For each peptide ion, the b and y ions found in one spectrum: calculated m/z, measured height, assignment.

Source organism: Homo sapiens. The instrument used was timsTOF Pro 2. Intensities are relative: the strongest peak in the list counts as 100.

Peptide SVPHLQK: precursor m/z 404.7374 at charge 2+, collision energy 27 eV
275.171   54 = y2; 388.255   81 = y3;
525.314   61 = y4; 622.367   100 = y5;
721.436   44 = y6

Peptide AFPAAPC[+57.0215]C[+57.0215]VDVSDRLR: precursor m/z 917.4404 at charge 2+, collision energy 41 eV
444.304   61 = y3; 458.240   78 = b5;
745.432   61 = y6; 1089.449   100 = b10;
1188.518   27 = b11; 1376.641   22 = y11

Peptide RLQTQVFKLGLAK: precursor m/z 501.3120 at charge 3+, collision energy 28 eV
388.255   56 = y4; 398.251   33 = b3;
438.289   31 = y8^2; 499.299   27 = b4;
501.298   52 = b8^2; 501.340   73 = y5;
502.319   100 = y9^2; 586.351   18 = b10^2;
627.357   91 = b5; 629.434   46 = y6;
642.893   88 = b11^2; 726.426   25 = b6;
776.503   12 = y7; 873.494   31 = b7;
875.571   40 = y8; 1114.673   28 = b9